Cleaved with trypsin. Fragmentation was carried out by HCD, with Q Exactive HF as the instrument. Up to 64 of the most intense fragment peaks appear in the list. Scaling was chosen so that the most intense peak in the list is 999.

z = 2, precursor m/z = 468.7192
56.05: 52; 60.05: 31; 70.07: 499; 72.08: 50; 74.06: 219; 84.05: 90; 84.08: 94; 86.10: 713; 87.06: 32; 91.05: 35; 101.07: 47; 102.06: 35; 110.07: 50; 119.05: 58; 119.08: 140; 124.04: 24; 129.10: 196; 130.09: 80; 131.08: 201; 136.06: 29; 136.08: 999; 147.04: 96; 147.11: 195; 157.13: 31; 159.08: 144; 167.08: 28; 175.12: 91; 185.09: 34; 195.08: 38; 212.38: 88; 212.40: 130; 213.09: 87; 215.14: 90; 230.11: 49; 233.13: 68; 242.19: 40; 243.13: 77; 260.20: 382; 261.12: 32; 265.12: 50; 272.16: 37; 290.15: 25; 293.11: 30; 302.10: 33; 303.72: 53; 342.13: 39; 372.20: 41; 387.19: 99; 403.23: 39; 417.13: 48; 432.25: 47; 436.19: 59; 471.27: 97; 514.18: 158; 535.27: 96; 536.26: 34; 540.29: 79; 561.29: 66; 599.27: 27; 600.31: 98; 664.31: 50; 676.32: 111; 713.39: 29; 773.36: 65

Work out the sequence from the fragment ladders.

The precursor m/z of 468.7192 at charge 2+ translates to a neutral mass of 935.424 Da.

From a start of water plus a proton (19.018), the y ions read from the C-terminal end:
y1 147.11: +128.09 = K
y2 260.20: +113.09 = L/I
y4 432.25: +172.05 = possibly D + G (order not shown)
y5 561.29: +129.04 = E
y6 676.32: +115.03 = D
y7 773.36: +97.04 = P
Gap from the last y ion to MH+: 163.07 = Y

Together the steps give YPDE{172.05}LK, with each open stretch written as its mass. I and L are not distinguished.

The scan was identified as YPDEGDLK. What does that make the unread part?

GD accounts for the 172.05 gap (calc. 172.048).
The whole peptide comes to 935.424 Da, against 935.424 measured.

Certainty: confident
Fragment annotation: 70.07 is P immonium, 84.05 is E-H2O immonium, 84.08 is K-NH3 immonium, 86.10 is L/I immonium, 102.06 is E immonium, 129.10 is y1-H2O, 130.09 is y1-NH3, 136.08 is Y immonium, 147.11 is y1, 185.09 is internal PD-CO, 213.09 is internal PD, 233.13 is a2, 242.19 is y2-H2O, 260.20 is y2, 261.12 is b2, 302.10 is internal DEG, 342.13 is internal PDE, 387.19 is y7(2+), 417.13 is internal DEGD, 432.25 is y4, 514.18 is internal PDEGD, 561.29 is y5, 676.32 is y6, 773.36 is y7
Looks chimeric with: SALEVNM(+15.99)R (2+), giving 159.08 is b2, 175.12 is y1, 272.16 is b3, 436.19 is y3, 535.27 is y4, 664.31 is y5